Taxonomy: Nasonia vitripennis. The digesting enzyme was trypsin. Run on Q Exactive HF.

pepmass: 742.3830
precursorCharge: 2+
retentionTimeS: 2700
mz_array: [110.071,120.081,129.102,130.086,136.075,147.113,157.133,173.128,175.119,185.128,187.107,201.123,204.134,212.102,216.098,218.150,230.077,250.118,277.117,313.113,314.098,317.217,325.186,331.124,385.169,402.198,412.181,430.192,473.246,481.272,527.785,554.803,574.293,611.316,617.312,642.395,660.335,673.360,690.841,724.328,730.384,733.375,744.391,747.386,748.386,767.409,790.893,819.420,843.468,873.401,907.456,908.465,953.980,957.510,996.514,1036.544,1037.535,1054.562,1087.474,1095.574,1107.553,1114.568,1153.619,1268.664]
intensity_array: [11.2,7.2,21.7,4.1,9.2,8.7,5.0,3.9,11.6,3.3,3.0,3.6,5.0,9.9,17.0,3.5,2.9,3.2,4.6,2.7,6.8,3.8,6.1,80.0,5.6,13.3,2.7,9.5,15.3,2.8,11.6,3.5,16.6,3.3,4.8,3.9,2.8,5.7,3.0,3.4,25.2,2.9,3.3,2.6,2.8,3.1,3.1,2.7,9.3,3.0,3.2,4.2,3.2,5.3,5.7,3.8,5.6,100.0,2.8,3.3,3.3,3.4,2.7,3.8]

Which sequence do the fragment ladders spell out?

Precursor neutral mass is 1482.751 Da (m/z 742.3830, charge state 2+).

y-ion ladder, read starting at the C-terminus, from H2O plus a proton (19.018):
y1 175.119: +156.101 = R
y(n) 473.246: +298.127 = an unread stretch
y(n) 574.293: +101.047 = T
y(n) 673.360: +99.067 = V
y(n) 730.384: +57.024 = G
y(n) 843.468: +113.084 = L/I
y(n) 957.510: +114.042 = N
y(n) 1054.562: +97.052 = P
y(n) 1268.664: +214.102 = maybe D + V; order not shown
Intact peptide (MH+) less the final y ion: 215.09 = maybe N + T, or Q + S; order not shown

The b-ion series, read from the N-terminus, with a start of 1.007 (one proton):
b2 216.098: +215.091 = maybe N + T, or Q + S; order not shown
b3 331.124: +115.026 = D
b4 430.192: +99.068 = V

Reading, N- to C-terminus: (215.091 Da)DVPNLGVT(298.127 Da)R (unresolved stretches are given as masses). L stands for leucine or isoleucine, which have the same mass.

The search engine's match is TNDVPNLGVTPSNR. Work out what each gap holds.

TN accounts for the 215.091 gap (calc. 215.091).
PSN accounts for the 298.127 gap (calc. 298.128).
Total: 1482.743 Da calculated, 1482.751 Da from the precursor.

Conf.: high
Identified fragments: 173.128 is int. VT-CO | 175.119 is y1 | 201.123 is int. VT | 212.102 is int. PN | 216.098 is b2 | 230.077 is int. ND | 313.113 is b3-H2O | 314.098 is b3-NH3 | 325.186 is int. PNL | 331.124 is b3 | 402.198 is a4 | 412.181 is b4-H2O | 430.192 is b4 | 473.246 is y4 | 527.785 is y10^2+ | 574.293 is y5 | 673.360 is y6 | 730.384 is y7 | 733.375 is p-H2O^2+ | 843.468 is y8 | 957.510 is y9 | 1036.544 is y10-H2O | 1037.535 is y10-NH3 | 1054.562 is y10 | 1268.664 is y12